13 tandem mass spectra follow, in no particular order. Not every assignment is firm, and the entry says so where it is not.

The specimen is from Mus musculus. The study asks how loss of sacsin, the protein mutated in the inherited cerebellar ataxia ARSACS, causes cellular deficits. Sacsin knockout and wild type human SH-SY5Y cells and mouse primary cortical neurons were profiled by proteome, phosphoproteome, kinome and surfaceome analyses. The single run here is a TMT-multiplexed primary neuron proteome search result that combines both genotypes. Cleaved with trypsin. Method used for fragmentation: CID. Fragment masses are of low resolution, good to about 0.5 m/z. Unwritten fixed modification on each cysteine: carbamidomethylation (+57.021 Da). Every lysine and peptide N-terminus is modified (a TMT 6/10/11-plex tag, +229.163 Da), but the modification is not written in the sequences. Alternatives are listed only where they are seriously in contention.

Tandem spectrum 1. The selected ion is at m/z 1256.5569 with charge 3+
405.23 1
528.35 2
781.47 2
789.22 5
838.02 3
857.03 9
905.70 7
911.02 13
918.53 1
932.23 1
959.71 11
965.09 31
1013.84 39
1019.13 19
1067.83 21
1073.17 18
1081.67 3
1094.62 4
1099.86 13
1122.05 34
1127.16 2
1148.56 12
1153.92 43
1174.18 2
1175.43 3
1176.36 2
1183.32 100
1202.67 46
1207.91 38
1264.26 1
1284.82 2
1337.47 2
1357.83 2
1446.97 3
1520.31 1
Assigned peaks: no assignments
Peptide: unassigned

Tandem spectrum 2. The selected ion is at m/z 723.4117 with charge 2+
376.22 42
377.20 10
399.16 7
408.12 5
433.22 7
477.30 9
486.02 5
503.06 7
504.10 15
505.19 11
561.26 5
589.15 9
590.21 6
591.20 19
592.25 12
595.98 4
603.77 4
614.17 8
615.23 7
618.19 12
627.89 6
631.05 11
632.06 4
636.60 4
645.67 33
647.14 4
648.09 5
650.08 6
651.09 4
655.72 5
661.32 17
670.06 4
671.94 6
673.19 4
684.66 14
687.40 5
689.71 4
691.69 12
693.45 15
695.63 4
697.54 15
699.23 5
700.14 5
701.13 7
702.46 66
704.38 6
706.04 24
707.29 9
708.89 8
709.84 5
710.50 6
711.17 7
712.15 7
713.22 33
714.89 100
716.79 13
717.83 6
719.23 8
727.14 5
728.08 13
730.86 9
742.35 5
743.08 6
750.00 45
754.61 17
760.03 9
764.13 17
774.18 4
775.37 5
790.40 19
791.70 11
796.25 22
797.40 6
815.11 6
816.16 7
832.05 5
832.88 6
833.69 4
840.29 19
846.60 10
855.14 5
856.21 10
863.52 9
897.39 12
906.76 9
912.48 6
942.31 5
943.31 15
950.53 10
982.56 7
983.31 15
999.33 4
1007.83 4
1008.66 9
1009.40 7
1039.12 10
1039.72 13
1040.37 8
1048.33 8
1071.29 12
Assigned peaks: no assignments
Peptide: unidentified

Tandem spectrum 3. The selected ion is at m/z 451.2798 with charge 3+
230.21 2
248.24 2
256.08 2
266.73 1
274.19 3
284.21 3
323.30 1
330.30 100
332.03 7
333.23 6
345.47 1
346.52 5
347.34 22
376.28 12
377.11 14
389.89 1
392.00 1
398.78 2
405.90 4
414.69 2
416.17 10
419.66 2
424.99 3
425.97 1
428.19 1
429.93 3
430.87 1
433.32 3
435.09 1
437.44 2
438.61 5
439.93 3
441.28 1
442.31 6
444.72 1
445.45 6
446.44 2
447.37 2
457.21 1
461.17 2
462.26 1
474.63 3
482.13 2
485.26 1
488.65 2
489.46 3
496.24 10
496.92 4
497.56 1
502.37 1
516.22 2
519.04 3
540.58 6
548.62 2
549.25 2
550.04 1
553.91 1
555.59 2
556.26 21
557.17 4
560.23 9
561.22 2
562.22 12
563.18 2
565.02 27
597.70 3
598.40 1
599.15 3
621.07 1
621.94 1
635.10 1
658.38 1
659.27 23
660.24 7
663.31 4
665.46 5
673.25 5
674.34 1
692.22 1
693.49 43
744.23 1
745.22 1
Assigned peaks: no assignments
Peptide: not identified

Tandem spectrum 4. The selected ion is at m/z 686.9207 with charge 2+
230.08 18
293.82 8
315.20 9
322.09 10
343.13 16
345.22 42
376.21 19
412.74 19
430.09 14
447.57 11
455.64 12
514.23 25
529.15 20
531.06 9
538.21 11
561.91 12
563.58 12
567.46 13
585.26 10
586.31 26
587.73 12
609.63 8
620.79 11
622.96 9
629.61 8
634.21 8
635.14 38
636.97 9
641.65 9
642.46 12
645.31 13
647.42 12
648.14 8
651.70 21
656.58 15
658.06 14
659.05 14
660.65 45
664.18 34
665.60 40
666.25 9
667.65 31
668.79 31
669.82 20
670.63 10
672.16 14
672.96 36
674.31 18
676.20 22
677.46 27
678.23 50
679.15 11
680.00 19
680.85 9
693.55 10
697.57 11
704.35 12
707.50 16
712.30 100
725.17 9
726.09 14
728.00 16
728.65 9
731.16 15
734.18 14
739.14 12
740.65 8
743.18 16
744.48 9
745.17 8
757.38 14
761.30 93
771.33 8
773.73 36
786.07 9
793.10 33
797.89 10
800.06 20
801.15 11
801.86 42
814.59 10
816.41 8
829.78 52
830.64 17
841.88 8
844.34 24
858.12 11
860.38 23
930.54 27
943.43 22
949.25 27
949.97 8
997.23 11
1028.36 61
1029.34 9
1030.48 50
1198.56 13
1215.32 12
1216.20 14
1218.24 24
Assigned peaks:
y3 +AVR	345.22
y5 +AD	531.06
y7 +TV	731.16
y8 +L	844.34
y9 +V	943.43
y10 +S	1030.48
b1 +I	343.13
b2 +S	430.09
b3 +V	529.15
b4 +L	642.46
b8	1028.36
b10 +AV	1198.56
a1	315.20
prec-H2O++	678.23
b8 isotope	1029.34
Peptide: ISVLTVADAVR (0.85) or another sequence or form (0.15)
Theoretical neutral mass: 1371.8289 Da

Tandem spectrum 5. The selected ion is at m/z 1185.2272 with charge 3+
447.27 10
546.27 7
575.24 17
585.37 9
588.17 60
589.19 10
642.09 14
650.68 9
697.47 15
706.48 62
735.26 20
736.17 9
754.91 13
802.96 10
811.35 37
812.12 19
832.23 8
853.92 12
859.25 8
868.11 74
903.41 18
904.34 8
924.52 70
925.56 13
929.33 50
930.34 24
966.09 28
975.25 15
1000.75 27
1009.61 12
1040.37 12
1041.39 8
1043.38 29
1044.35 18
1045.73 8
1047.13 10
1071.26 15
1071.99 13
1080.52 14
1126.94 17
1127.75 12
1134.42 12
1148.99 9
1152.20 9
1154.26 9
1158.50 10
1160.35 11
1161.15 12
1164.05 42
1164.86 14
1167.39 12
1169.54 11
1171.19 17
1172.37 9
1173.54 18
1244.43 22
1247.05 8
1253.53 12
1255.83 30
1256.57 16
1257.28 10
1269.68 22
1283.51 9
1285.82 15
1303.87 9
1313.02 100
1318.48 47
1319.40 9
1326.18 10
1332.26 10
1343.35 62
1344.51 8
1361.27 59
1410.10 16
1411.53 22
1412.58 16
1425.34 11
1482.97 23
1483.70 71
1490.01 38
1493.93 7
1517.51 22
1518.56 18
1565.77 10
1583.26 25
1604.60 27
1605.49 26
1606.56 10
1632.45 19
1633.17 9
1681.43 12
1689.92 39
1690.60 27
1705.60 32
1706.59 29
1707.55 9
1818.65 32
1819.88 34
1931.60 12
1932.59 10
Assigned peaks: no assignments
Peptide: unassigned

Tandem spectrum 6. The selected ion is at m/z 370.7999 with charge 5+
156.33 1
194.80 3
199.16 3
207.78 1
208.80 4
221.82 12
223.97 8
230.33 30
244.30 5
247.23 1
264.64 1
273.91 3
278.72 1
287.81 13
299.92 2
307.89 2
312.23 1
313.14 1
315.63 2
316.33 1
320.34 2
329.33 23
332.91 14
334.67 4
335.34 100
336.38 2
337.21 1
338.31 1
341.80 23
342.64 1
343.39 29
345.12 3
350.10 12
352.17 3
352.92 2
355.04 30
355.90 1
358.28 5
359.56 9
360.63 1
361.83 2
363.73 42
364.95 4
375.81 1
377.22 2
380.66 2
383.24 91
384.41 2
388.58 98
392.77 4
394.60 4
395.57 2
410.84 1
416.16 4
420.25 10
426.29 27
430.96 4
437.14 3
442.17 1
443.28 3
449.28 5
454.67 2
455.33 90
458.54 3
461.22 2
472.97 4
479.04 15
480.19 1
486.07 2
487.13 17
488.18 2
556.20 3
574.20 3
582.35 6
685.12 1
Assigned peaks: no assignments
Peptide: not identified

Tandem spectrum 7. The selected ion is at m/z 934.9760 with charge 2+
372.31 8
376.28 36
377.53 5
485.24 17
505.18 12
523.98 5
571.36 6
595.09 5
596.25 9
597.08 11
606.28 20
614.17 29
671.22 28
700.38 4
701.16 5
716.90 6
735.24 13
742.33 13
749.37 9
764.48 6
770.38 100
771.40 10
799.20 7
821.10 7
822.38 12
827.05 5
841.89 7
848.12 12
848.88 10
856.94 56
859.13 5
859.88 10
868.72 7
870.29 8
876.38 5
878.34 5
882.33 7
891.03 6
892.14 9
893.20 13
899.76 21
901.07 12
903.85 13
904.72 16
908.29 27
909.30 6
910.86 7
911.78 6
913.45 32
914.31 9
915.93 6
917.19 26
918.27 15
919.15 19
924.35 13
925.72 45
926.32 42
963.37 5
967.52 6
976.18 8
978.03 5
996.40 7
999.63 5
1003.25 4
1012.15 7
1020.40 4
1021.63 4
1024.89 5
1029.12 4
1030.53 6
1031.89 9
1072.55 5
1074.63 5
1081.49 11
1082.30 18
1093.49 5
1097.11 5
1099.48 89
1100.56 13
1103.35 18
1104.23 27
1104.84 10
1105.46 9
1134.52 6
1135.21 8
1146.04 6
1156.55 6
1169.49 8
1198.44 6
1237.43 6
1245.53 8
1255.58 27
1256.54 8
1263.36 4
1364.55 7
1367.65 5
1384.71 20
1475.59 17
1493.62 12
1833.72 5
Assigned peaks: no assignments
Peptide: none found

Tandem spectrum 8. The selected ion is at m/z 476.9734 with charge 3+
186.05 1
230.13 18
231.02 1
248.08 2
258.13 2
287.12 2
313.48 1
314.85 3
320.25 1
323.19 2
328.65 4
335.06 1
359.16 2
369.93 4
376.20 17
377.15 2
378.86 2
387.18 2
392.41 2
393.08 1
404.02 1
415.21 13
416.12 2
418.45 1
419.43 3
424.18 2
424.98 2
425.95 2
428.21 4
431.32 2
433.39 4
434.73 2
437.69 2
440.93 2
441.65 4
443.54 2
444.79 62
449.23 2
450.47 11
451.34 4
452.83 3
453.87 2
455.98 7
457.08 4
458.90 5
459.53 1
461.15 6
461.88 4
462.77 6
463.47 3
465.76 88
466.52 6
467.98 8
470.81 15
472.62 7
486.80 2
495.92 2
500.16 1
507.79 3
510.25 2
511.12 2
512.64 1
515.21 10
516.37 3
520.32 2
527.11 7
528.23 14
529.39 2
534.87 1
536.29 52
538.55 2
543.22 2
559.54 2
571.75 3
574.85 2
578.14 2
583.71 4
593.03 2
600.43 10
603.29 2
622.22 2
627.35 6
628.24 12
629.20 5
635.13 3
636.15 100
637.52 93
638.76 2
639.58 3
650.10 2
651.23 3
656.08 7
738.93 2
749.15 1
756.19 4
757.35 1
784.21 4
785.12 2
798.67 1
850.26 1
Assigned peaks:
y1 +K	376.20
b1 +G	287.12
b2 +Q	415.21
b3 +L	528.23
y2-NH3	515.21
y3-NH3 or a4	628.24
prec-H2O+++	470.81
y1 isotope	377.15
b2 isotope	416.12
y2-NH3 isotope	516.37
b3 isotope	529.39
Peptide: GQLQQLRK (0.85) or another sequence or form (0.15)
Theoretical neutral mass: 1427.8978 Da

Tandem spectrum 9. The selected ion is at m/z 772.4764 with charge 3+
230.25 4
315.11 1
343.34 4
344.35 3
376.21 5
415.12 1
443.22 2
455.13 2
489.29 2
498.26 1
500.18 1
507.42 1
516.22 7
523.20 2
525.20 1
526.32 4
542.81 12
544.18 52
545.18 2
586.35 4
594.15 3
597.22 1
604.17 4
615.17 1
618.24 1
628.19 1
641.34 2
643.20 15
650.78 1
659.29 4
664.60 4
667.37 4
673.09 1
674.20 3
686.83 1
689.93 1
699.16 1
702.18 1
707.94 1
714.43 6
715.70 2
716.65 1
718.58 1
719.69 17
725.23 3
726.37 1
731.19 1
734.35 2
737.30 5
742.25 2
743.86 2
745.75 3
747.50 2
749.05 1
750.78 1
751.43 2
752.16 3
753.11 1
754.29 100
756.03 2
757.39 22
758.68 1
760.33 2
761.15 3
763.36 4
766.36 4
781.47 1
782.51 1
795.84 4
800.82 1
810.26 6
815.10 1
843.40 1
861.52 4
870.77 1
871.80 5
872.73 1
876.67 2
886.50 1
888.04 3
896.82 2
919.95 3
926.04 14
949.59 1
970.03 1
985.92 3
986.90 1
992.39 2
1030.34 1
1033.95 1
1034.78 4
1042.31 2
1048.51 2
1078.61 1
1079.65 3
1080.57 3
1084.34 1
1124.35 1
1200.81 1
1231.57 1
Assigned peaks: no assignments
Peptide: no confident match

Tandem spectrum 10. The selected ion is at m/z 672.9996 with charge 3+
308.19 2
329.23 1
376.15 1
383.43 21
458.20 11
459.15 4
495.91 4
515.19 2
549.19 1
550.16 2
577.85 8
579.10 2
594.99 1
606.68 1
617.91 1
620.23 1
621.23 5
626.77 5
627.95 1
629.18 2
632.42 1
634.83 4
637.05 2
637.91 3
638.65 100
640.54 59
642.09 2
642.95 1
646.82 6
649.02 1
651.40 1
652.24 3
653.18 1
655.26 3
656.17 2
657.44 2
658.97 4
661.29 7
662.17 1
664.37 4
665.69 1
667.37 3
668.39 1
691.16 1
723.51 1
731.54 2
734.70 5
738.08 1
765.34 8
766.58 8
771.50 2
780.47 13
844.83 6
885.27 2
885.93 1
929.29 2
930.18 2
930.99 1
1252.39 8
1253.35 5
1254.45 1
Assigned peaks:
y4	458.20
y7 +PPL	765.34
y7++	383.43
y9++ +PQ	495.91
b9	1252.39
b12++ +PPL	780.47
y12-H3PO4++	652.24
b9-H3PO4++	577.85
prec-H3PO4+++	640.54
y4 isotope	459.15
b9 isotope	1253.35
Peptide: DAVTEDS[Phospho]PQPPLPSVR (0.95)
Theoretical neutral mass: 2015.9768 Da

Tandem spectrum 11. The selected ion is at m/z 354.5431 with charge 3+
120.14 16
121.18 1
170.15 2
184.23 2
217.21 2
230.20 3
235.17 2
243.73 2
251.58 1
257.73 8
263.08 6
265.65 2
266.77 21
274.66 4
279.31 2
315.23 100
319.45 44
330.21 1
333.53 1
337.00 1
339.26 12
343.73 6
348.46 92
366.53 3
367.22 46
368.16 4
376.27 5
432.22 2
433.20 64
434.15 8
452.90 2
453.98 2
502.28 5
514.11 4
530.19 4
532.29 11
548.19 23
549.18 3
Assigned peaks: no assignments
Peptide: no reliable match

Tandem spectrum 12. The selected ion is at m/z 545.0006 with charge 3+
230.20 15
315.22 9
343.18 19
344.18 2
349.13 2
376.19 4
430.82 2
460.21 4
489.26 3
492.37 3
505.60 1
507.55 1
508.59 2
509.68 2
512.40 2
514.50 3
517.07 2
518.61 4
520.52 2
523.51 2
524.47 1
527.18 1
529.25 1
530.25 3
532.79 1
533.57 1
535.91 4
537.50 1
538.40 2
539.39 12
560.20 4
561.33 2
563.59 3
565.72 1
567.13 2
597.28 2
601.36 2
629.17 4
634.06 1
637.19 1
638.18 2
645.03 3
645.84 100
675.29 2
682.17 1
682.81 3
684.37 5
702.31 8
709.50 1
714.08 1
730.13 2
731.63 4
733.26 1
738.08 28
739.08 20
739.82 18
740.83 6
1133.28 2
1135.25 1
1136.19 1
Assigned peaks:
y1 +K	376.19
y5++	597.28
y6++ +P	645.84
b1 +I	343.18
a1	315.22
prec-H2O+++	539.39
Peptide: IPCNWKK (0.95)
Theoretical neutral mass: 1631.9790 Da

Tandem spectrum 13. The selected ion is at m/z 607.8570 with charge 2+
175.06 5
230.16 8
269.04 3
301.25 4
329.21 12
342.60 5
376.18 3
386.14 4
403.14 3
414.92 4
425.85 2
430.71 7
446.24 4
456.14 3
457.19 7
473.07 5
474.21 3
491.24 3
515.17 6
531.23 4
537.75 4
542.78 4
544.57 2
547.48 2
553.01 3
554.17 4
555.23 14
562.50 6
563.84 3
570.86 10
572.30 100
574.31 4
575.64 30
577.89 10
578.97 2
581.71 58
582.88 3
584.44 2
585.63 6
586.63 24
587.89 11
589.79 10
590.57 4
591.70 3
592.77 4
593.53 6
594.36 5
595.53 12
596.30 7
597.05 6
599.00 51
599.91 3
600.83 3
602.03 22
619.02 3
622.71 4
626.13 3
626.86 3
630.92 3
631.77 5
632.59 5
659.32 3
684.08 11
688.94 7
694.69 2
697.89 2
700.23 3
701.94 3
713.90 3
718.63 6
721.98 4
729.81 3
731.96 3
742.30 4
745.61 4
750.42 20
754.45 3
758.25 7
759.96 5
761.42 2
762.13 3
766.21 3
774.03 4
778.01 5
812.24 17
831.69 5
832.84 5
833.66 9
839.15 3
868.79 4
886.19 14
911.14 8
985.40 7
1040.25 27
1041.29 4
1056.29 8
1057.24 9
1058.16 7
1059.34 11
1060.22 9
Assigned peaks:
y7	886.19
b1 +V	329.21
b3 +QN	570.86
b4 +L	684.08
b5 +Q	812.24
b6 +V	911.14
b7 +E	1040.25
y5-H2O	626.13
b3-H2O	553.01
b7 isotope	1041.29
Peptide: VQNLQVER (0.70) or another sequence or form (0.30)